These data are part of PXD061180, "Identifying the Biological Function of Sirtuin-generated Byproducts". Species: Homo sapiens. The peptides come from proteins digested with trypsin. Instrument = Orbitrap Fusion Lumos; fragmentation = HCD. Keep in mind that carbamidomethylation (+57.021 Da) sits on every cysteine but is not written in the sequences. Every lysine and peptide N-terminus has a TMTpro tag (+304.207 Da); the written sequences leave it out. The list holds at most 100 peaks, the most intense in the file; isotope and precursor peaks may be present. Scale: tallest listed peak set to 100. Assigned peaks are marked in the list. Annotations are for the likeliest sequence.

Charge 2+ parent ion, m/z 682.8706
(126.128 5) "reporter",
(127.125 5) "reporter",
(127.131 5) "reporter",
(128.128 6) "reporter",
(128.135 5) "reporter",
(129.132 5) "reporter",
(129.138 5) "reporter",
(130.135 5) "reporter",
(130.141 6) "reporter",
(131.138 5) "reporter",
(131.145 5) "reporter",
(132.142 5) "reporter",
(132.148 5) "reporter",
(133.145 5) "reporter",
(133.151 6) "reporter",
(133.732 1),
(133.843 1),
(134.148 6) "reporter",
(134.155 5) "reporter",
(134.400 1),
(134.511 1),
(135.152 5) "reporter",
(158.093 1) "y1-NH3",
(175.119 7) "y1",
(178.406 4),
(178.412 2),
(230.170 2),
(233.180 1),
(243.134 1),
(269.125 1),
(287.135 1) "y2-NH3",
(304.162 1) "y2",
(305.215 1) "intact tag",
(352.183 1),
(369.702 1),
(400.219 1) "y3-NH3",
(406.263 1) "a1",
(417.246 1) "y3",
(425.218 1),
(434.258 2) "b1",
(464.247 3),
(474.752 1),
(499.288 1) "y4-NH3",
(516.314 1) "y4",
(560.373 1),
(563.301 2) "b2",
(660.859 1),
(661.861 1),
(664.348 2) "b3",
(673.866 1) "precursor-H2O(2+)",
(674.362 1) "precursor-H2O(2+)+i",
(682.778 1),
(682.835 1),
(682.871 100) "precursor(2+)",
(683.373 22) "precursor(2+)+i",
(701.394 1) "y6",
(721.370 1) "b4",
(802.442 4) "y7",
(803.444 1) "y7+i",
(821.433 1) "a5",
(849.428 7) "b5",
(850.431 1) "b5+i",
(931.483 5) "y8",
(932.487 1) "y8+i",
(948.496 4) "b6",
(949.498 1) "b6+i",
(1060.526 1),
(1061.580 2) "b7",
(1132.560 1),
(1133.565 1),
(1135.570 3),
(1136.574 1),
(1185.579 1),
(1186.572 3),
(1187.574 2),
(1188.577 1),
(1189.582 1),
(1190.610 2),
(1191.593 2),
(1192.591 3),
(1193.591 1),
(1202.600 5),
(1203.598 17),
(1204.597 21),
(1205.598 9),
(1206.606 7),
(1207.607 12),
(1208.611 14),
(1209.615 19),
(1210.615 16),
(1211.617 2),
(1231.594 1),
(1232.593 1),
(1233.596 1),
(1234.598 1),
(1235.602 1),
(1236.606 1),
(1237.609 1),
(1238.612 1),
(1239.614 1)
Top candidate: EETGQVLER
Match confidence: 0.99
Elemental formula: C51[13C]7H98N14[15N]2O21; Theoretical neutral mass: 1363.7268 Da; Precursor error: -0.1 ppm; Explained intensity: 60%; Cleavages seen: 8 of 8; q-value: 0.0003; Source protein: Cell surface glycoprotein MUC18 (MCAM, P43121); Protein positions: 380-388; Species: Homo sapiens; Neutral mass: 1363.727 Da